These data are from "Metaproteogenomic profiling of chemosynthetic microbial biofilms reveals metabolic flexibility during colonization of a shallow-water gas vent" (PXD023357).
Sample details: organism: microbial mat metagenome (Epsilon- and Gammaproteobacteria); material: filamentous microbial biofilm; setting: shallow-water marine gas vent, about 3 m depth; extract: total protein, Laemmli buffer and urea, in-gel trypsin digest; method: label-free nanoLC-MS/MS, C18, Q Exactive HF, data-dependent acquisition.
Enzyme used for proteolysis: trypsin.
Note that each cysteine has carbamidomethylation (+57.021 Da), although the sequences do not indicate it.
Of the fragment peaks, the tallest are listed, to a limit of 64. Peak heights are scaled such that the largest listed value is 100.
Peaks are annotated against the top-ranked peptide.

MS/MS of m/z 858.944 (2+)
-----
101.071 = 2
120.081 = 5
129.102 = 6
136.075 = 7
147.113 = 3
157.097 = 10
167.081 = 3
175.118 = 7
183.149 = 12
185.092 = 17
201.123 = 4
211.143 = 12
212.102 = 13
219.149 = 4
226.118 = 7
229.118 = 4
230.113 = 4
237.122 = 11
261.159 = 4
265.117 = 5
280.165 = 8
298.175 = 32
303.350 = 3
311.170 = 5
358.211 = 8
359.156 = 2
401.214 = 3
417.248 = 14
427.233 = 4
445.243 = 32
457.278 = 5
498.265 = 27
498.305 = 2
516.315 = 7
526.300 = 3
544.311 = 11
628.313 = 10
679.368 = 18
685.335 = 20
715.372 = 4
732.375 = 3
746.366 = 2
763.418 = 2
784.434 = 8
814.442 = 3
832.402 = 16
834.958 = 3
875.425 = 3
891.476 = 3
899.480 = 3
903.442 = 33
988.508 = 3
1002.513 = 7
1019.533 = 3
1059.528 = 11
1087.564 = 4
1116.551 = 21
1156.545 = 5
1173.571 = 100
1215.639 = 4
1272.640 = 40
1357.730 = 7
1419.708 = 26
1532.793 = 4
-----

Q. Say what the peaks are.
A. 175.118: y1 | 628.313: y5 | 685.335: y6 | 832.402: y7 | 903.442: y8 | 1002.513: y9 | 1059.528: y10 | 1116.551: y11 | 1173.571: y12 | 1272.640: y13 | 1419.708: y14 | 1532.793: y15 | 185.092: b2 | 298.175: b3 | 445.243: b4 | 544.311: b5 | 715.372: b8 | 814.442: b9 | 1156.545: y12-NH3 | 167.081: b2-H2O | 280.165: b3-H2O | 427.233: b4-H2O | 526.300: b5-H2O | 157.097: a2 | 417.248: a4 | 516.315: a5 | 183.149: internal PI-CO | 211.143: internal PI | 226.118: internal PQ | 261.159: internal IF | 358.211: internal PIF | 457.278: internal PIFV | 101.071: immonium Q | 120.081: immonium F

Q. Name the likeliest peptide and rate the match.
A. SPIFVGGGVAFGPQNNR (prob. 0.99)

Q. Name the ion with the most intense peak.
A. The peak at m/z 1173.571 is y12: the last 12 residues (GGGVAFGPQNNR), charge 1+.